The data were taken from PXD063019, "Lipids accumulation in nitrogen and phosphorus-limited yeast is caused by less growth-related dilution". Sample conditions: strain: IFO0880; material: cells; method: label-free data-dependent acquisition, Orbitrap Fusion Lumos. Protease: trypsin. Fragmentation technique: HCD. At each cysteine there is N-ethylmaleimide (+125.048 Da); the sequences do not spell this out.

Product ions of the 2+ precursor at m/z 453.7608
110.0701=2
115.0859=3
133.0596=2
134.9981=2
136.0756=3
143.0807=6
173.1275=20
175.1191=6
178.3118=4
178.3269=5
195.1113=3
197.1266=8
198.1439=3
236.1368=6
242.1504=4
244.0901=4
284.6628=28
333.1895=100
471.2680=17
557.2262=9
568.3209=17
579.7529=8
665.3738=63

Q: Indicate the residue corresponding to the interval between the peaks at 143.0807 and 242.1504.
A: gap=99.0697; residue=valine (V); residue mass=99.0684

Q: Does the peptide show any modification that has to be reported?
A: No modification to report.

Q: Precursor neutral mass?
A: 905.507 Da [(m/z − 1.00728) × 2].

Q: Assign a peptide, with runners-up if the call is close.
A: AAVPPPGAAR (very strong)

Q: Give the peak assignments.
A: 175.1191: y1+, 471.2680: y5+, 236.1368: y5++, 568.3209: y6+, 284.6628: y6++, 665.3738: y7+, 333.1895: y7++, 143.0807: b2+, 242.1504: b3+, 115.0859: a2+, 195.1113: internal PP, 197.1266: internal VP